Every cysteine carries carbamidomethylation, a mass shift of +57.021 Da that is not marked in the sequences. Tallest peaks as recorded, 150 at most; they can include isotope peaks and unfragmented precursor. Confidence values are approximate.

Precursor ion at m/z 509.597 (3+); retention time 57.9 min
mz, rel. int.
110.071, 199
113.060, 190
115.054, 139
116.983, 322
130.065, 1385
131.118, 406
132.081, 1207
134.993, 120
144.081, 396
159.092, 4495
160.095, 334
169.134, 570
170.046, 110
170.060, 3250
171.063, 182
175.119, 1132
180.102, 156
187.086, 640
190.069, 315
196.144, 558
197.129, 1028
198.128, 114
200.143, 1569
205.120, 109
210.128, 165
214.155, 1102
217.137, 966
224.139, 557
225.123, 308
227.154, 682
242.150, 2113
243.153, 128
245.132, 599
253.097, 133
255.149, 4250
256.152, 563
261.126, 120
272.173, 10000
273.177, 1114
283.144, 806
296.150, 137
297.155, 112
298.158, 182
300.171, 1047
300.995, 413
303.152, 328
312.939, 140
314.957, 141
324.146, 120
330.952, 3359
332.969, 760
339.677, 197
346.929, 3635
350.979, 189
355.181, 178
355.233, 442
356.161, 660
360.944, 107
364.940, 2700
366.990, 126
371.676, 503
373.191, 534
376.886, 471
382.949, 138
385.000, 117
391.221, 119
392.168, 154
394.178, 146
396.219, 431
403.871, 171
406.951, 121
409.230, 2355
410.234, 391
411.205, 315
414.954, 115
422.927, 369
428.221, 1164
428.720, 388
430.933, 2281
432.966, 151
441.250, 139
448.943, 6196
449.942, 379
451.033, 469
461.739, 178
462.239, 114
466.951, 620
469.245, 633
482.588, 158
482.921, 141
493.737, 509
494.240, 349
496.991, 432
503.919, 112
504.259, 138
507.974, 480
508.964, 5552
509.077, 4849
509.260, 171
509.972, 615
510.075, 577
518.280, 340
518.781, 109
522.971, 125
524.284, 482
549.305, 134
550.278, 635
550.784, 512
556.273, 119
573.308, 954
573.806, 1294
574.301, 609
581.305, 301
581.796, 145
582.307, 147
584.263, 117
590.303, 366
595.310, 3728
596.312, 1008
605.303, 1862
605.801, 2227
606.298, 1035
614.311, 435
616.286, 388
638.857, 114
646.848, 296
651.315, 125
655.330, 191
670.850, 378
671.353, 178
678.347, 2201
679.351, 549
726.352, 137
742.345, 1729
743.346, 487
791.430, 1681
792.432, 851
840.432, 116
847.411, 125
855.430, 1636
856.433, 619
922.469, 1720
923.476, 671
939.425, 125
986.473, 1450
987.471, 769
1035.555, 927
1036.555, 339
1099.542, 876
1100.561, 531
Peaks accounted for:
| m/z | ion |
|---|---|
| 110.071 | H immonium |
| 159.092 | W immonium |
| 160.095 | W immonium 13C |
| 175.119 | y1 |
| 205.120 | y3(2+) |
| 214.155 | LQ-28 internal |
| 217.137 | LM-28 internal |
| 242.150 | LQ internal |
| 243.153 | LQ internal 13C |
| 245.132 | LM internal |
| 255.149 | y2-17 |
| 256.152 | y2-17 13C |
| 261.126 | LM(+15.99) internal |
| 272.173 | y2 |
| 273.177 | y2 13C |
| 296.150 | WH-28 internal |
| 298.158 | y4(2+) |
| 300.171 | b2 |
| 324.146 | WH internal |
| 339.677 | y5-64(2+) |
| 355.233 | LQL internal |
| 371.676 | y5(2+) |
| 373.191 | QLM internal |
| 391.221 | y3-18 |
| 392.168 | MLM(+15.99) internal |
| 409.230 | y3 |
| 410.234 | y3 13C |
| 411.205 | b3-17 |
| 461.739 | y7-64(2+) |
| 462.239 | y7-64(2+) 13C |
| 493.737 | y7(2+) |
| 494.240 | y7(2+) 13C |
| 503.919 | p-17(3+) |
| 518.280 | y8-64(2+) |
| 518.781 | y8-64(2+) 13C |
| 524.284 | b4-17 |
| 550.278 | y8(2+) |
| 550.784 | y8(2+) 13C |
| 582.307 | y9-64(2+) |
| 584.263 | LM(+15.99)WH internal |
| 595.310 | y4 |
| 596.312 | y4 13C |
| 605.801 | y9-17(2+) |
| 606.298 | y9-17(2+) 13C |
| 614.311 | y9(2+) |
| 638.857 | y10-64(2+) |
| 655.330 | b5-17 |
| 670.850 | y10(2+) |
| 671.353 | y10(2+) 13C |
| 678.347 | y5-64 |
| 679.351 | y5-64 13C |
| 742.345 | y5 |
| 743.346 | y5 13C |
| 791.430 | y6-64 |
| 792.432 | y6-64 13C |
| 855.430 | y6 |
| 856.433 | y6 13C |
| 922.469 | y7-64 |
| 923.476 | y7-64 13C |
| 986.473 | y7 |
| 987.471 | y7 13C |
| 1035.555 | y8-64 |
| 1036.555 | y8-64 13C |
| 1099.542 | y8 |
Top candidate: WLQLMLM(+15.99)WHPR
ID confidence: 0.99
Elemental formula: C72H107N19O14S2; Monoisotopic mass: 1525.7686 Da; Protein's organism: Homo sapiens; Measured neutral mass: 1525.769 Da; Order not fixed by the main ion series: none

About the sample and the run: The specimen is from Homo sapiens. The protein sample was treated with trypsin for digestion. Precursor fragmentation: HCD.